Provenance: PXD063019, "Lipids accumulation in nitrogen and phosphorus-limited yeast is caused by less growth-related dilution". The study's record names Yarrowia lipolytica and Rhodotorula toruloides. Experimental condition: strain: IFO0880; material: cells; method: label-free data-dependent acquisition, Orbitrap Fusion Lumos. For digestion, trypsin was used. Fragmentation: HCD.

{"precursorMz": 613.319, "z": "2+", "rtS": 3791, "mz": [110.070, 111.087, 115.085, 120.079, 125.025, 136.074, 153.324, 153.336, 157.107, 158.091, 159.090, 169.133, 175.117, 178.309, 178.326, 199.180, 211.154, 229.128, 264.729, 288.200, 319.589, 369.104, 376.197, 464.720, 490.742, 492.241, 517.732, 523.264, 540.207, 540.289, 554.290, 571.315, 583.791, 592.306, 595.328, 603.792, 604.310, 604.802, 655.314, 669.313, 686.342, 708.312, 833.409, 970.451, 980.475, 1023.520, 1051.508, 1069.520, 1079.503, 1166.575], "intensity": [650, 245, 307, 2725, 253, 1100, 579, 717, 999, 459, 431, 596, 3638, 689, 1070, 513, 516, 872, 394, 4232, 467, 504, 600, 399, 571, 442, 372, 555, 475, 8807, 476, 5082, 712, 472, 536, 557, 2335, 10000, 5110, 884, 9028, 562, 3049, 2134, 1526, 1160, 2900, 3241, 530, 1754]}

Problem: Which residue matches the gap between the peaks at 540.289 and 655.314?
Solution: Gap 115.025: aspartate (D), residue mass 115.027.

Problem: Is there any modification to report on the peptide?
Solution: Nope.

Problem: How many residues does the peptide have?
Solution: Number of residues: 10.

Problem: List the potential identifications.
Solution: RVSIDDFFAR (prob. 99%)

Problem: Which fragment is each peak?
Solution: prec-NH3++ (604.80) | b6+ (686.34) | y4+ (540.29) | y5+ (655.31) | b5+ (571.32) | y1+ (175.12) | y9+ (1069.52) | b7+ (833.41) | b9+ (1051.51) | imm. F (120.08) | prec-H2O++ (604.31) | y8+ (970.45) | b8+ (980.48) | a9+ (1023.52) | y1-H2O+ (157.11) | b6-NH3+ (669.31) | y2-NH3+ (229.13) | y3-NH3+ (376.20) | b8++ (490.74) | y4-NH3+ (523.26) | b5-NH3+ (554.29) | y1-NH3+ (158.09)

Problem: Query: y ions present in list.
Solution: y1, y4, y5, y8 and y9.

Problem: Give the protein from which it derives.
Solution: RHTO0S01e15984g1_1 (RHTO0S_01e15984g, A0A061AF61, Rhodotorula toruloides), residues 1036 to 1045; number of other genes with the same peptide: 2.

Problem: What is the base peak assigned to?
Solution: For m/z 604.802, the assignment is prec-NH3++: the whole peptide after loss of ammonia.

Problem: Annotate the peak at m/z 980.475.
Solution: Ion b8+ is the peak at m/z 980.475: the first 8 residues (RVSIDDFF), charge 1+.